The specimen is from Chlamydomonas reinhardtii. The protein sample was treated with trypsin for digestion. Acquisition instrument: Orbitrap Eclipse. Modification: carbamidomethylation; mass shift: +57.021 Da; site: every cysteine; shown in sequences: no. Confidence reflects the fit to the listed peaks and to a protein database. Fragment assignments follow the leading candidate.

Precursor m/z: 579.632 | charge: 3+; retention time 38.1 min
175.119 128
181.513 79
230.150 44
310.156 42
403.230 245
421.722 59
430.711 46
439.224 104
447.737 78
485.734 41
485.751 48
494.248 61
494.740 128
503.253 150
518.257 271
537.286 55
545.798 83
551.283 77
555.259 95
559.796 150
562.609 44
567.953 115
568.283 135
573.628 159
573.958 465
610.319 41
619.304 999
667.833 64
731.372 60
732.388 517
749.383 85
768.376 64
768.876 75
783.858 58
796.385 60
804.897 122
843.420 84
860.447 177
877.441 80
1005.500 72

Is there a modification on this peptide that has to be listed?
No, nothing to report.

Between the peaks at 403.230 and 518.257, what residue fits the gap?
Here the gap is 115.027, a match for aspartate (D) with its residue mass of 115.027.

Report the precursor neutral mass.
Evaluating 3 × (m/z − 1.00728) gives 1735.874 Da.

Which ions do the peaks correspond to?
{"y1+ +R": 175.119, "y3+ +ID": 403.230, "y4+ +D": 518.257, "y5+ +T": 619.304, "y5++": 310.156, "y6+ +L": 732.388, "y7+ +Q": 860.447, "y13++": 804.897, "b2+ +KT": 230.150, "b6+": 749.383, "b7+ +Q": 877.441, "b7++": 439.224, "b8+ +Q": 1005.500, "b8++": 503.253, "b9++ +L": 559.796, "b10++ +T": 610.319, "b11++ +D": 667.833, "y7-NH3+": 843.420, "y7-H2O++": 421.722, "y8-H2O++": 485.751, "y13-NH3++": 796.385, "b6-H2O+": 731.372, "b7-NH3++": 430.711, "b8-H2O++": 494.248, "b8-NH3++": 494.740, "b9-NH3++": 551.283, "p-H2O+++": 573.628, "p-NH3+++": 573.958}

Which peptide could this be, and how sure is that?
* KTKDFEQQLTDIDR 0.99

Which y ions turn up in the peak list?
y1, y3, y4, y5, y6, y7 and y13.

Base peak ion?
m/z 619.304 is assigned as y5+, that is, the last 5 residues (TDIDR), charge 1+.

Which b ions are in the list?
b2, b6, b7, b8, b9, b10 and b11.

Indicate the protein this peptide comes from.
Cilia- and flagella-associated protein 157 (CFAP157, A8JID5), residues 729 to 742 (not unique: other genes encoding it, 1).